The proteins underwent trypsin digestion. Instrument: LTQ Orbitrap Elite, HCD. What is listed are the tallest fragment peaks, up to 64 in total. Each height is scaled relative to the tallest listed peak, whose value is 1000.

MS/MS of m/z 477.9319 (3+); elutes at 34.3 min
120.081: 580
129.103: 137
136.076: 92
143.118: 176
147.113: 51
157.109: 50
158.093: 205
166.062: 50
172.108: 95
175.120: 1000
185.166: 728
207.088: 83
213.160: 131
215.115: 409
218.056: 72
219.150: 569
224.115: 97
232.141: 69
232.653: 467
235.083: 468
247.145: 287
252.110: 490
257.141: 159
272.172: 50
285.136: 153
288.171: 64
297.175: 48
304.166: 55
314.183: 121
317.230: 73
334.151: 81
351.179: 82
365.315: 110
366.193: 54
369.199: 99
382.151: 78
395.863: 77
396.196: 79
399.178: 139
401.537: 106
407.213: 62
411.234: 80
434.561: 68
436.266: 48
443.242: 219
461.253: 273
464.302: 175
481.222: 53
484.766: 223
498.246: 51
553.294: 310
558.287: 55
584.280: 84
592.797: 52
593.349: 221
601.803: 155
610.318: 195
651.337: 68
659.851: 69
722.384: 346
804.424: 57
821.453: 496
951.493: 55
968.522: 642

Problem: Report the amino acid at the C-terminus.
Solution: R = arginine.

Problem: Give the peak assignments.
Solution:
mz,ion
175.120,y1 +R
317.230,y2 +K(+14.02)
464.302,y3 +F
232.653,y3(2+)
593.349,y4 +E
297.175,y4(2+)
722.384,y5 +E
821.453,y6 +V
411.234,y6(2+)
968.522,y7 +F
484.766,y7(2+)
553.294,y8(2+) +H
369.199,y8(3+)
610.318,y9(2+) +N
407.213,y9(3+)
659.851,y10(2+) +V
213.160,b2 +LV
558.287,b9(2+)
157.109,y1-H2O
158.093,y1-NH3
288.171,y4-H2O(2+)
804.424,y6-NH3
951.493,y7-NH3
601.803,y9-NH3(2+)
651.337,y10-NH3(2+)
185.166,a2
219.150,internal-FV-CO
224.115,internal-NH-CO
247.145,internal-FV
252.110,internal-NH
257.141,internal-HF-CO
285.136,internal-HF
351.179,internal-VNH
399.178,internal-NHF
498.246,internal-VNHF
120.081,Imm-F

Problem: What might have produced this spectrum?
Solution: LVNHFVEEFK(+14.02)R
Confidence: highly likely
Alternative assignments: n/a